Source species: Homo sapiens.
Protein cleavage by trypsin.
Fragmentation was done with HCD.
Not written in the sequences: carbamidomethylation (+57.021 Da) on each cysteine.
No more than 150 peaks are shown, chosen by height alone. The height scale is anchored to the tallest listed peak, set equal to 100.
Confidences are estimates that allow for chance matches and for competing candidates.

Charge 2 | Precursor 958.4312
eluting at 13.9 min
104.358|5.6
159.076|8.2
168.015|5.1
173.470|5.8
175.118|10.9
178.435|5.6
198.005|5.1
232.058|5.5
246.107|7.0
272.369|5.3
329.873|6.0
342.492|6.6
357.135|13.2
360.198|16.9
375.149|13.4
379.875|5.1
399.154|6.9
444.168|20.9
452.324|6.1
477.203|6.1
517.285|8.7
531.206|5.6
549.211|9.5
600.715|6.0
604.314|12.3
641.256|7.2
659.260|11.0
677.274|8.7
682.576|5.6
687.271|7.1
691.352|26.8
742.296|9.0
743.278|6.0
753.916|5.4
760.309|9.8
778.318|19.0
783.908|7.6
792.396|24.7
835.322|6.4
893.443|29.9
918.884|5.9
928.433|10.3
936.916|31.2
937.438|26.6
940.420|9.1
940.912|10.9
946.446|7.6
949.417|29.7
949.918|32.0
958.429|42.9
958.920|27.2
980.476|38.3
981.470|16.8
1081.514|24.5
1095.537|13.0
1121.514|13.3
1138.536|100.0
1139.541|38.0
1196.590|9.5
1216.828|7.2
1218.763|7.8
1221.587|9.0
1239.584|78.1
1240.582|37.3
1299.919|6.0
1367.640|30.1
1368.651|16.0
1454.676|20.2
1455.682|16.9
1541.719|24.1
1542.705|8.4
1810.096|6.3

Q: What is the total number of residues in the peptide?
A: 19 residues long.

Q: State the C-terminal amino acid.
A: The residue is arginine (R).

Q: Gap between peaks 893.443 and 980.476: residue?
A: The gap amounts to 87.033; the matching residue is serine (S) at residue mass 87.032.

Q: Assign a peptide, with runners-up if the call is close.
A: TGSESSQTGTSTTSSR(+0.98)NAR
P(correct): 99%
Other contenders: none found

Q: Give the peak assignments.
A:
ion	m/z
b2	159.076
y1	175.118
b3	246.107
b4-H2O	357.135
y3	360.198
b4	375.149
b5-H2O	444.168
y4	517.285
b6-H2O	531.206
b6	549.211
y5	604.314
b7-H2O	659.260
b7	677.274
y6	691.352
b8-H2O	760.309
b8	778.318
y7	792.396
y8	893.443
precursor-H2O++	949.417
precursor-H2O++ isotope	949.918
precursor++	958.429
y9	980.476
y10	1081.514
y11-NH3	1121.514
y11	1138.536
y11 isotope	1139.541
y12-H2O	1221.587
y12	1239.584
y12 isotope	1240.582
y13	1367.640
y13 isotope	1368.651
y14	1454.676
y14 isotope	1455.682
y15	1541.719

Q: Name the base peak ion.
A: The peak at m/z 1138.536 is the ion y11, which here means the last 11 residues (GTSTTSSRNAR), charge 1+.

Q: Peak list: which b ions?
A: b2, b3, b4, b6, b7 and b8.

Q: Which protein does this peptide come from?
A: Eukaryotic translation initiation factor 4B (EIF4B, P23588), residues 420 to 438.